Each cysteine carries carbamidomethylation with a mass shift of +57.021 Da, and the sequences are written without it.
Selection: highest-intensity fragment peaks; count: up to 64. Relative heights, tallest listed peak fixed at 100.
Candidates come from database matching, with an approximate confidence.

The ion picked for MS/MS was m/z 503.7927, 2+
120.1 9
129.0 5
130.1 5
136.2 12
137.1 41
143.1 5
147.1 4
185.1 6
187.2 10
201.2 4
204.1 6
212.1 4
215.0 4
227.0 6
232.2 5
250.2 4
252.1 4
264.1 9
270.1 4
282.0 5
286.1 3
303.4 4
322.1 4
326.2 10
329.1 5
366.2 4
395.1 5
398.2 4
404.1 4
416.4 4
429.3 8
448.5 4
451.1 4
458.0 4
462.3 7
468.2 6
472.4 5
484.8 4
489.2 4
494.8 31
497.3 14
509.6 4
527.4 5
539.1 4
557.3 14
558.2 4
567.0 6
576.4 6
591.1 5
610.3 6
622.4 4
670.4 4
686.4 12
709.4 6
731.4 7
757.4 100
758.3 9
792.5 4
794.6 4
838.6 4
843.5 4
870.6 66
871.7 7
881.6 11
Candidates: {"K[Label:13C(6)15N(2)]LAEQFPR[Label:13C(6)15N(4)]": 0.99}
Calculated monoisotopic mass: 1005.5726 Da; Error: -1.8 ppm; Matched intensity: 47%; Bonds covered: 5 of 7; Source protein: Transcription factor BTF3 homolog 4 (BTF3L4, Q96K17); Precursor neutral mass: 1005.571 Da; Residues whose order the peaks leave open: F6-R8
Marked peaks: immonium F 120.1, b2-H2O 232.2, b2 250.2, y2-H2O 264.1, y3 429.3, p-H2O++ 494.8, y4 557.3, y4 isotope 558.2, y5 686.4, y6 757.4, y6 isotope 758.3, y7 870.6, y7 isotope 871.7

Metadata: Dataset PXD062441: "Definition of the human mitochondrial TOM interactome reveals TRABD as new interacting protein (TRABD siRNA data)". The sample is from Homo sapiens. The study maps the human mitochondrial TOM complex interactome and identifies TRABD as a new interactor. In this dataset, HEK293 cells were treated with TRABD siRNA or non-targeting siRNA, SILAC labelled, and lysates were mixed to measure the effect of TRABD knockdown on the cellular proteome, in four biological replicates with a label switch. The sample: strain: HEK293 Flp-In T-REx; material: whole cell lysate; medium: SILAC DMEM high glucose with 10% dialyzed FBS; time: 72 h after siRNA transfection; silac mix: TRABD siRNA versus non-targeting siRNA. The digestion used trypsin. How were the spectra acquired? On Orbitrap Ascend, using HCD. The fragment scans are low resolution (about ±0.5 m/z).